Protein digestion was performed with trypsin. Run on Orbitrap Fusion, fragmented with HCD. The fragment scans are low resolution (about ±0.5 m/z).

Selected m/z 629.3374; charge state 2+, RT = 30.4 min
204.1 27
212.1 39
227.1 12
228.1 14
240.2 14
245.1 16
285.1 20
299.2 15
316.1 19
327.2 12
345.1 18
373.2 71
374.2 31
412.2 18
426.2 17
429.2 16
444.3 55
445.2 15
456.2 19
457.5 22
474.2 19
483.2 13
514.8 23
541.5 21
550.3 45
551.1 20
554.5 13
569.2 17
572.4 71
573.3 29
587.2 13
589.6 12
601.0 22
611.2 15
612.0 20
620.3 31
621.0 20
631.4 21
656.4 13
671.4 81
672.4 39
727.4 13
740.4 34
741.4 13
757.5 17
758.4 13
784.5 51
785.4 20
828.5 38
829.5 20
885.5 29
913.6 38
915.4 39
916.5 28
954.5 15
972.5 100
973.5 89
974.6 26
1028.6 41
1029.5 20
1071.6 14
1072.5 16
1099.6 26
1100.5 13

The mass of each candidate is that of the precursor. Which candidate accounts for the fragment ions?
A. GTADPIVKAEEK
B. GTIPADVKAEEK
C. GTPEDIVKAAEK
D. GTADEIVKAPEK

The peptide is GTADEIVKAPEK (D). In terms of matched b and y ions, the counts are 8 for A, 4 for B, 5 for C and 16 for D.

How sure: confident, 99%
What each peak is:
m/z 671.4: y6
m/z 572.4: y5
m/z 373.2: y3
m/z 444.3: y4
m/z 784.5: y7
m/z 550.3: y10++
m/z 1028.6: y9
m/z 212.1: b3-H2O
m/z 672.4: y6 isotope
m/z 913.6: y8
m/z 620.3: precursor-H2O++
m/z 885.5: b9
m/z 573.3: y5 isotope
m/z 1099.6: y10
m/z 514.8: y9++
m/z 457.5: y8++
m/z 601.0: y11++
m/z 1029.5: y9 isotope
m/z 785.4: y7 isotope
m/z 474.2: b5
m/z 456.2: b5-H2O
m/z 345.1: b4
m/z 569.2: b6-H2O
m/z 426.2: y4-H2O
m/z 445.2: y4 isotope
m/z 1100.5: y10 isotope
m/z 587.2: b6
m/z 327.2: b4-H2O or y6-H2O++